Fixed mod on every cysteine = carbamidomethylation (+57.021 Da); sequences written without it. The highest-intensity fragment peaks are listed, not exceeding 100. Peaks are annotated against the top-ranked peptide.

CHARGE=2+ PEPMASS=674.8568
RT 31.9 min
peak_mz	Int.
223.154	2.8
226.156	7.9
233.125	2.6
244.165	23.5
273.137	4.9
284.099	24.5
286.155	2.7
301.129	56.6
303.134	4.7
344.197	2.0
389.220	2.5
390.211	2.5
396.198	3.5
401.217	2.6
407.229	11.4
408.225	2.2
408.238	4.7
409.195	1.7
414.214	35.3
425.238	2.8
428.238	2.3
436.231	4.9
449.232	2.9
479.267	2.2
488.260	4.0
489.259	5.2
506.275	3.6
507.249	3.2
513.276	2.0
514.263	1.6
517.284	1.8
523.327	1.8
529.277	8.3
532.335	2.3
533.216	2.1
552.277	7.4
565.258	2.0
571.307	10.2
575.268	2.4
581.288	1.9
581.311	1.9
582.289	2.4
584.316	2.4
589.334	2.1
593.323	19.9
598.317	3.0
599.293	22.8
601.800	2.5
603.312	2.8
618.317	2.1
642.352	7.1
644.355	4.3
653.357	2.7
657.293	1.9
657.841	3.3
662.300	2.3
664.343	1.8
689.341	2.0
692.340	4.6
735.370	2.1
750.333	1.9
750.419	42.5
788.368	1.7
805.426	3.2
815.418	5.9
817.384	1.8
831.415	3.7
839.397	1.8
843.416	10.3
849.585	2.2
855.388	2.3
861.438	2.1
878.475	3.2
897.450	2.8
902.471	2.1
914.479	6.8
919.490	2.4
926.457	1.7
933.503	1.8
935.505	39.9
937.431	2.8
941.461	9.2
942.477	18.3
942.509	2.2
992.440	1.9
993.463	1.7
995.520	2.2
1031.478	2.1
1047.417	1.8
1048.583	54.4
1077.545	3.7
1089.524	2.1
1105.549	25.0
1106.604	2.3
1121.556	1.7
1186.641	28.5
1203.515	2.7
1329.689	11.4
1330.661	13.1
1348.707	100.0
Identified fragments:
  244.17 y2
  407.23 y3
  653.36 y5
  750.42 y6
  878.48 y7
  935.51 y8
  1048.58 y9
  593.32 y10(2+)
  301.13 b2
  414.21 b3
  599.29 b5
  843.42 b7
  942.48 b8
  1105.55 b9
  601.80 b10(2+)
  226.16 y2-H2O
  389.22 y3-H2O
  861.44 y7-NH3
  396.20 b3-H2O
  581.29 b5-H2O
  273.14 a2
  815.42 a7
  1077.55 a9
  1348.71 prec
  344.20 PFV internal
  436.23 HIGQ internal
Match: YHIGQPFVYPK, 99%
Modified residues: none
Molecular formula: C67H93N15O15
Precursor error: +1.1 ppm
Cleavages seen: 10 of 10
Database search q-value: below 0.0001
Observed mass: 1347.699 Da
Residues whose order the peaks leave open: none

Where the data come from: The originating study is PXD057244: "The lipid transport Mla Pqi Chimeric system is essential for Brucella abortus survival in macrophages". The sample originates from Brucella abortus. The sample: material: cell lysate; extract: Strep-tag affinity pull-down of MpcA (MagStrep XT beads). Protein digestion was performed with trypsin. Data acquired on timsTOF Pro.